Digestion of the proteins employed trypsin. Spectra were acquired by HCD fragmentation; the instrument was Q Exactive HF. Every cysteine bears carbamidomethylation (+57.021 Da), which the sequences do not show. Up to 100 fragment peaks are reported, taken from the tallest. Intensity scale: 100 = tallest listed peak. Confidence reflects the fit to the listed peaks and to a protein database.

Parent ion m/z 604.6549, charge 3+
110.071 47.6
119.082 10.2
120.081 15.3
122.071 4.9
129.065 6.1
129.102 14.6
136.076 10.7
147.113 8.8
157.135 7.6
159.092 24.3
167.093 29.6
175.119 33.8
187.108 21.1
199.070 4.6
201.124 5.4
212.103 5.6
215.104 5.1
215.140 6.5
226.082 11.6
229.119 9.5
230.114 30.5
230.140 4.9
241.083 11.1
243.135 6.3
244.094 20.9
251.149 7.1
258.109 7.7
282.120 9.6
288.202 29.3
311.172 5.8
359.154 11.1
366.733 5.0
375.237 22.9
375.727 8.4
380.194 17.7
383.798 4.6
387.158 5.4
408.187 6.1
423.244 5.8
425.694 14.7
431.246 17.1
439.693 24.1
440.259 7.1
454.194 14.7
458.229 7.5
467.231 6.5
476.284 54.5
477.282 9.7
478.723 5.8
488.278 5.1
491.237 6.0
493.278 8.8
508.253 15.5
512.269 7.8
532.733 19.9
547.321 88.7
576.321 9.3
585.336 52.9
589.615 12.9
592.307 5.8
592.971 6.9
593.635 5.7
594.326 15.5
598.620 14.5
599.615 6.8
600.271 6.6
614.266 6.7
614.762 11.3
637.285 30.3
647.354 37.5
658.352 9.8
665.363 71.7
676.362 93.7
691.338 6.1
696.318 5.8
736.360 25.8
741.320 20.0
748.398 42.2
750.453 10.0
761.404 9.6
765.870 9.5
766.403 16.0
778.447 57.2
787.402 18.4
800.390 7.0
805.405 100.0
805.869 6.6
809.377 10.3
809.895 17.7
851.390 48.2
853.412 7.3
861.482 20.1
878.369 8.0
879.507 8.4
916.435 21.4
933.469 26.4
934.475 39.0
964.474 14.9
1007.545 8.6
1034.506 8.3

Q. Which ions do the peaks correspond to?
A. [(175.12, "y1"), (288.20, "y2"), (375.24, "y3"), (476.28, "y4"), (547.32, "y5"), (676.36, "y6"), (805.41, "y7"), (933.47, "y8"), (467.23, "y8²⁺"), (1034.51, "y9"), (243.14, "b2"), (380.19, "b3"), (493.28, "b4"), (594.33, "b5"), (665.36, "b6"), (778.45, "b7"), (1007.55, "b9"), (658.35, "y6-H2O"), (787.40, "y7-H2O"), (916.44, "y8-NH3"), (458.23, "y8-H2O²⁺"), (576.32, "b5-H2O"), (647.35, "b6-H2O"), (861.48, "b8-H2O"), (431.25, "b8-H2O²⁺"), (215.14, "a2"), (750.45, "a7"), (201.12, "SL internal"), (212.10, "TQ-H2O internal"), (230.11, "TQ internal"), (251.15, "HL internal"), (258.11, "QE internal"), (359.15, "TQE internal"), (110.07, "imm. H")]

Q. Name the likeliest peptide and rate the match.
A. LEHLTAITQEEATSLR [very high]

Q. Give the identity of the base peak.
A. What appears at m/z 805.405 is y7, namely the last 7 residues (EEATSLR), charge 1+.

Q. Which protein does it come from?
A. creatine kinase (F2P81_009281, A0A6A4SYS4), residues 414 to 429; it is shared, with other genes numbering 1.

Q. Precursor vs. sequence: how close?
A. The mass error is +0.2 ppm, as the calculated m/z is 604.6548.

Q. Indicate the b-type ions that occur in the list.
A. b2, b3, b4, b5, b6, b7 and b9.